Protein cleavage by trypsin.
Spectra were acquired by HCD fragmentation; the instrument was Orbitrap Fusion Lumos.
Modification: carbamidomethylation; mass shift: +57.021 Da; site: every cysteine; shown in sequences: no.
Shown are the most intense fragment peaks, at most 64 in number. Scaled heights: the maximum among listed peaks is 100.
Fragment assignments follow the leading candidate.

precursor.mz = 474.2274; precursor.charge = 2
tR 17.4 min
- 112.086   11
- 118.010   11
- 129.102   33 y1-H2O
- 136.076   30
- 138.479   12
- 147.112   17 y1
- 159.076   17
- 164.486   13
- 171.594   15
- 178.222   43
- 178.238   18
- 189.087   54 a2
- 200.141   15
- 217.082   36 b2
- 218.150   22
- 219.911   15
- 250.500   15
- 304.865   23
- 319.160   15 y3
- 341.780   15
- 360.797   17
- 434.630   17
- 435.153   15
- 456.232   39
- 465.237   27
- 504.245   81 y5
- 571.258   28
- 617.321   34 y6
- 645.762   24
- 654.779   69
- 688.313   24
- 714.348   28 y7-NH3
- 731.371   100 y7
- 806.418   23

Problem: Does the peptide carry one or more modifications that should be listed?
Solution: No, there is none to report.

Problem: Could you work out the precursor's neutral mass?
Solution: That works out to 946.440 Da: (m/z − 1.00728) × 2.

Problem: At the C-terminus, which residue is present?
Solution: K = lysine.

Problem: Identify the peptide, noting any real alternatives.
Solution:
1. SENLGQGDK (prob. 0.99)

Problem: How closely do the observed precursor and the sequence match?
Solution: Theoretical m/z = 474.2251, thus error = +4.9 ppm.

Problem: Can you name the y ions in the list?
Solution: y1, y3, y5, y6 and y7.

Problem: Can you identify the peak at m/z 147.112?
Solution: It is y1 at m/z 147.112: the last residue (K), charge 1+.

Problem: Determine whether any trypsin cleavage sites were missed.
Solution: No, none.